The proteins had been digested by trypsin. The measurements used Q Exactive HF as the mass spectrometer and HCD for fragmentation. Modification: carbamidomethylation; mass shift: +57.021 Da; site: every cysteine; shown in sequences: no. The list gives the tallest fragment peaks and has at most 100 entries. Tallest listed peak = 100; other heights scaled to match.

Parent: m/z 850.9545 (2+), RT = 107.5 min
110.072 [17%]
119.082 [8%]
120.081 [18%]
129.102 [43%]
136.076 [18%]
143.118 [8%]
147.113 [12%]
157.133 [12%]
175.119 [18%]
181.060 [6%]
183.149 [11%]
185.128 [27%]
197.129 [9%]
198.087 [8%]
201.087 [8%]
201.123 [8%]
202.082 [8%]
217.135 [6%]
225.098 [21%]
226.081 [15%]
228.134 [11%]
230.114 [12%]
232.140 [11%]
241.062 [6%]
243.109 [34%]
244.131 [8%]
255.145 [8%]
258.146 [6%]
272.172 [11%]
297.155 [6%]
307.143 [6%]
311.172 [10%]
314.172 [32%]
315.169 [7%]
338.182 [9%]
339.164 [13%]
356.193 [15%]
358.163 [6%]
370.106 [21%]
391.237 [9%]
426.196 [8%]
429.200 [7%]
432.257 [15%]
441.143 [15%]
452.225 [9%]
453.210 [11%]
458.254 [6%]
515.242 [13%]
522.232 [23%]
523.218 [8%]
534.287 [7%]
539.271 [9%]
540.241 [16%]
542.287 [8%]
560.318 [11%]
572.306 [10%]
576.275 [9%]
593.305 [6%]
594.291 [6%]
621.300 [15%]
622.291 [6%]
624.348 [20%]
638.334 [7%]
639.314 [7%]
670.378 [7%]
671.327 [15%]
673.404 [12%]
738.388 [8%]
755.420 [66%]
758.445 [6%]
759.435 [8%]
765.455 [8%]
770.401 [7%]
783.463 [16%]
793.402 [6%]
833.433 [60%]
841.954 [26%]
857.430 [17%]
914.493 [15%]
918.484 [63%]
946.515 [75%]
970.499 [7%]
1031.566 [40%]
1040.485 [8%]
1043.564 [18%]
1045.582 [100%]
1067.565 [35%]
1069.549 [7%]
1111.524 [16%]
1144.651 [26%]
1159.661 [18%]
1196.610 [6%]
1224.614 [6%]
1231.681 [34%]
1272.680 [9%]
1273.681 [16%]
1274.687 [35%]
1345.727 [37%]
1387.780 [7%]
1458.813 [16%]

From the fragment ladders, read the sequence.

The precursor at m/z 850.9545 with charge 2+ has a neutral mass of 1699.894 Da.

Beginning at water plus a proton (19.018), read the y ions from the C-terminus:
y1 175.119: +156.101 = R
y2 232.140: +57.021 = G
y4 432.257: +200.117 = perhaps L/I + S, or T + V (order unknown)
y5 560.318: +128.061 = Q
y6 673.404: +113.086 = L/I
y7 833.433: +160.029 = C(+57.02)
y8 946.515: +113.082 = L/I
y9 1045.582: +99.067 = V
y10 1144.651: +99.069 = V
y11 1231.681: +87.030 = S
y12 1345.727: +114.046 = N
y13 1458.813: +113.086 = L/I
Spacing between the final y ion and MH+: 242.09 = perhaps N + Q (order unknown)

b ladder, starting at 1.007 for a proton, read from the N-terminus:
b2 243.109: +242.102 = perhaps N + Q (order unknown)
b3 356.193: +113.084 = L/I

What the steps support is (242.102 Da)LNSVVLCLQ(200.117 Da)GR; they leave the rest open. Read L as L or I.

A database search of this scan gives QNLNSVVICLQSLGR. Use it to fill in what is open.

Gap 242.102 -> QN (242.102)
Gap 200.117 -> SL (200.116)
Calculated mass 1699.904 Da; observed 1699.894 Da.

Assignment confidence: probable, 90%
Marked peaks: 175.119 is y1, 225.098 is b2-H2O, 226.081 is b2-NH3, 232.140 is y2, 243.109 is b2, 258.146 is SLG internal, 297.155 is LNS-H2O internal, 315.169 is LNS internal, 338.182 is b3-H2O, 339.164 is b3-NH3, 356.193 is b3, 432.257 is y4, 452.225 is b4-H2O, 453.210 is b4-NH3, 540.241 is b5-NH3, 560.318 is y5, 639.314 is b6-NH3, 673.404 is y6, 833.433 is y7, 841.954 is p-H2O^2, 946.515 is y8, 1045.582 is y9, 1144.651 is y10, 1231.681 is y11, 1345.727 is y12, 1458.813 is y13